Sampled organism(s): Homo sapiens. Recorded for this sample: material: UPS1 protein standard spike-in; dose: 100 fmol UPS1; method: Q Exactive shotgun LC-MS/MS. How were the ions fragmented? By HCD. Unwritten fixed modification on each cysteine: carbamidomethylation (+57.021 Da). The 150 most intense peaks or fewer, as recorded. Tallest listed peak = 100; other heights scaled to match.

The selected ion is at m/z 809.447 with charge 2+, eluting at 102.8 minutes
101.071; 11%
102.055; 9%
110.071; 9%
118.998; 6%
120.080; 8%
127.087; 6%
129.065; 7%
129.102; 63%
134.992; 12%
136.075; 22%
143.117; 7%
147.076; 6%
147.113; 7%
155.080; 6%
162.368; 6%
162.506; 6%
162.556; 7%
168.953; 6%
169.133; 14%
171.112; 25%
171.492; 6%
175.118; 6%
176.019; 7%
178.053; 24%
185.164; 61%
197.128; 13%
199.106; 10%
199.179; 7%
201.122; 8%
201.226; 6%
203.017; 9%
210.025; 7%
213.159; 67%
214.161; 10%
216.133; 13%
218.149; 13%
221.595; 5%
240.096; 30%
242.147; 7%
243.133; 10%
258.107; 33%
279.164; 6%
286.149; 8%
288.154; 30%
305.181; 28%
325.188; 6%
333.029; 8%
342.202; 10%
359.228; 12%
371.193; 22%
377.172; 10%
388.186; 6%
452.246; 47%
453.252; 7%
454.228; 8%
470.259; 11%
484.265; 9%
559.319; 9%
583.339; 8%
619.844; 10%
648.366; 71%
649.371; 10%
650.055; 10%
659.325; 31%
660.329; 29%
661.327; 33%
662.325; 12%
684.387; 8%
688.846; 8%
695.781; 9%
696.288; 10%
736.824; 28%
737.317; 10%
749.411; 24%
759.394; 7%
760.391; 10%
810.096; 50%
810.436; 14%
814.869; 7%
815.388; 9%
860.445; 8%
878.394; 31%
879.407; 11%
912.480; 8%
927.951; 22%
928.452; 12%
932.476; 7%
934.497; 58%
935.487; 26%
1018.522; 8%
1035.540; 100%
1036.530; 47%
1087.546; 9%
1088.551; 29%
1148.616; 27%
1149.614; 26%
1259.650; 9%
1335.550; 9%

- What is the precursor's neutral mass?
  That works out to 1616.879 Da: (m/z − 1.00728) × 2.

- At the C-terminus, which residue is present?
  Alanine (A)

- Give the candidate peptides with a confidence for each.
  VLEQLTGQTPVFSKA, confident, 99%

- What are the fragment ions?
  y10 = 1035.540, y6 = 648.366, b2 = 213.159, a2 = 185.164, y9 = 934.497, y4 = 452.246, int EQ = 258.107, int EQ-H2O = 240.096, y3-NH3 = 288.154, y3 = 305.181, y11 = 1148.616, y11 13C = 1149.614, int TP-CO = 171.112, y7 = 749.411, int LEQ = 371.193, int PV-CO = 169.133, y2 = 218.149, int PV = 197.128, int SK = 216.133, immonium Q = 101.071, b4 = 470.259, b2 13C = 214.161, y6 13C = 649.371, int TP = 199.106, int LE = 243.133, b3 = 342.202, immonium E = 102.055, y12-NH3 = 1259.650, int PVFSK = 559.319, y8-NH3 = 860.445, b5 = 583.339, immonium F = 120.080, y2-NH3 = 201.122, y10-NH3 = 1018.522, b6 = 684.387, y4 13C = 453.252, int QL = 242.147

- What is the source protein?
  Large ribosomal subunit protein uL5 (RPL11, P62913), residues 39 to 53.

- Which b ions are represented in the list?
  b2, b3, b4, b5 and b6.

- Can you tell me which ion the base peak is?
  m/z 1035.540 is labelled y10, which refers to the last 10 residues (TGQTPVFSKA), charge 1+.